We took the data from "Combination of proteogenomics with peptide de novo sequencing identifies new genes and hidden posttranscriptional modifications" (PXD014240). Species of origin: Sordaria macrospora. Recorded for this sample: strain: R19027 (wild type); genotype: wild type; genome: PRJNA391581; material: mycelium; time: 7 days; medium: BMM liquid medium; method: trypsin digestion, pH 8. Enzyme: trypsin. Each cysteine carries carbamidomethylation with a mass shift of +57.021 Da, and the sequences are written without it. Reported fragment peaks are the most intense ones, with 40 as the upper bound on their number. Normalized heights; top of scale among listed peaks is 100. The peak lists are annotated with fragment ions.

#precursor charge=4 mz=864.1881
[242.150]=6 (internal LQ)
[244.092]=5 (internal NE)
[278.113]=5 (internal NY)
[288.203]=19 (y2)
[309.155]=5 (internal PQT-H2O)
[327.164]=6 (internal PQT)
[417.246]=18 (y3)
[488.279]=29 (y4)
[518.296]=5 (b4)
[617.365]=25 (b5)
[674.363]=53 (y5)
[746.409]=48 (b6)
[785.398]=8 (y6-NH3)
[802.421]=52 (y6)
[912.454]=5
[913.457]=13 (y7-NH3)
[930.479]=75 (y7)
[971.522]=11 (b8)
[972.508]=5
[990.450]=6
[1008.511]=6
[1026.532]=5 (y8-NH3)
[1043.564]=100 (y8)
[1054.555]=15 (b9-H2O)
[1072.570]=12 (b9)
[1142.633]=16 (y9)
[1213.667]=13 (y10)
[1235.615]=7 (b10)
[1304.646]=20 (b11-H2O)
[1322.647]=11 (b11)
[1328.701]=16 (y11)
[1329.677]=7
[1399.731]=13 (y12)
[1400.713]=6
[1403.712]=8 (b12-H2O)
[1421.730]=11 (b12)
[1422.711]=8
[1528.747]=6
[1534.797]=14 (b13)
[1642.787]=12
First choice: KFELVEPQTYSVINYNEADAVLQQWAELR
Match confidence: confident
Calculated mass: 3452.7252 Da
Intensity explained: 91%
Protein match: Gylcosyl hydrolase 115 C-terminal domain-containing protein (SMACR_06373, A0A8S8ZMS3)
Position in protein: 559-587
Organism: Sordaria macrospora
Neutral mass: 3452.723 Da
Order taken from the database: K1-L4, P7-Q8, N14-E17, L28-R29